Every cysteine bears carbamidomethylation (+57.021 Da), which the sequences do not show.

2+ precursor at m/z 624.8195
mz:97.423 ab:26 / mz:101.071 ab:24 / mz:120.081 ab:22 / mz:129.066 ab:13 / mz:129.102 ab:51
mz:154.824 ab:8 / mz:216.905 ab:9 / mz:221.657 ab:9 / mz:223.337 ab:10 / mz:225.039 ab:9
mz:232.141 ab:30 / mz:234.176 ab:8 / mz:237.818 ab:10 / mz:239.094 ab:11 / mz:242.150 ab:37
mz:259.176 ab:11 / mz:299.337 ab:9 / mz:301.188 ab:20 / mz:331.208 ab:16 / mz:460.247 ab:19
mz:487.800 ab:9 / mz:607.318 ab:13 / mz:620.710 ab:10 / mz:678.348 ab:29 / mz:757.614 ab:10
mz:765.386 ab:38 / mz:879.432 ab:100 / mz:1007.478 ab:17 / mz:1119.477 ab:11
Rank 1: AGLQNSAFEVGR (confidence 99%)
Formula: C53H85N17O18
Calculated mass: 1247.6258 Da
Precursor error: -1.1 ppm
Intensity explained: 61%
Cleavages seen: 9 of 11
Protein match: Putative 2-alkenal reductase (NVIE_011300, A0A060HP70)
Position in protein: 56-67
Organism: Nitrososphaera viennensis
Precursor neutral mass: 1247.624 Da
Matched peaks:
101.071,a2
120.081,imm. F
129.066,b2
232.141,y2
242.150,b3
331.208,y3
460.247,y4
607.318,y5
678.348,y6
765.386,y7
879.432,y8
1007.478,y9

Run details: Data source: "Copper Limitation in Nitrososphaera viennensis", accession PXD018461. The material is from Nitrososphaera viennensis EN76. Experimental condition: strain: EN76; material: cells; treatment: copper limitation (TETA chelator); time: 13 days; extract: TRIzol protein extract. Proteolysis was carried out with trypsin. The experiment used Q Exactive Plus as its mass spectrometer. Multiply charged fragments may be listed at their singly charged m/z, since the data were charge-deconvoluted.